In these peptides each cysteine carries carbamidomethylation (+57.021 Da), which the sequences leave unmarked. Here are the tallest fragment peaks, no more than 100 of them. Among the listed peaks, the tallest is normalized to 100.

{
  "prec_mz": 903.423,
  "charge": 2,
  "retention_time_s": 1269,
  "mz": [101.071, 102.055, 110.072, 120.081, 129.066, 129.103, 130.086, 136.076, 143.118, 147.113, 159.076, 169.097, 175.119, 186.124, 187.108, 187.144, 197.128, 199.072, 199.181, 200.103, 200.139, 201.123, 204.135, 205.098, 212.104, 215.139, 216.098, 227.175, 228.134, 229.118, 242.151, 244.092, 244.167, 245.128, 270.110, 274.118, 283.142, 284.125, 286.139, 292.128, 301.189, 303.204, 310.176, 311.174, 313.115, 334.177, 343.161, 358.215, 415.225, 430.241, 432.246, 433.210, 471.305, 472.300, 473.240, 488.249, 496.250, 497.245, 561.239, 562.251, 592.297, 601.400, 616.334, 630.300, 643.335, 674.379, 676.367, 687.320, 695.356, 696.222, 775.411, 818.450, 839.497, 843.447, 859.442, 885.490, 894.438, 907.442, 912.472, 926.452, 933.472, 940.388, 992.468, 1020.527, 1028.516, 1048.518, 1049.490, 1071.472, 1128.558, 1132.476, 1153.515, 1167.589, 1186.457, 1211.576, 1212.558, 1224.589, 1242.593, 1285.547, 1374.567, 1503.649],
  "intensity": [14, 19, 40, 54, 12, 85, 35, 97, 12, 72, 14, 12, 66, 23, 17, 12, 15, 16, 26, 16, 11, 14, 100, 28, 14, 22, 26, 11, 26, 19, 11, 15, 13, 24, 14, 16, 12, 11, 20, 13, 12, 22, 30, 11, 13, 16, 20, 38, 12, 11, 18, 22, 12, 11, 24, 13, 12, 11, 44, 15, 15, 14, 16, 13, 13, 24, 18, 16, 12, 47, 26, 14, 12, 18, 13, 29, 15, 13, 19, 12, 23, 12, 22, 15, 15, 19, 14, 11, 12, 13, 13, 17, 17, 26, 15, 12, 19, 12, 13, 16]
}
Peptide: FGIDMNTDHTLEEVGK, 0.99
PTMs: none
Formula: C77H120N20O28S
Monoisotopic mass: 1804.8302 Da
Explained intensity: 31%
Bond coverage: 9 of 15
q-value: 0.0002
Neutral mass: 1804.831 Da
Peaks accounted for:
102.06  immonium E
110.07  immonium H
120.08  immonium F
129.10  y1-H2O
130.09  y1-NH3
147.11  y1
186.12  y2-H2O
187.11  y2-NH3
204.14  y2
205.10  b2
286.14  GID internal
303.20  y3
432.25  y4
433.21  b4
674.38  y6
687.32  y12++
1128.56  y10
1132.48  b10
1224.59  y11-H2O
1242.59  y11
1503.65  b13

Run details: The biological material was derived from Vibrio cholerae O1 biovar El Tor str. N16961. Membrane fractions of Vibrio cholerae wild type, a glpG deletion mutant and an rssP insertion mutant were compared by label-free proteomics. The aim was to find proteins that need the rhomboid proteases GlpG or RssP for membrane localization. Conditions of this sample: strain: N16961; material: membrane fraction; fraction: gel band 10. Peptides were generated by digestion with trypsin. The instrument used was Orbitrap Fusion Lumos.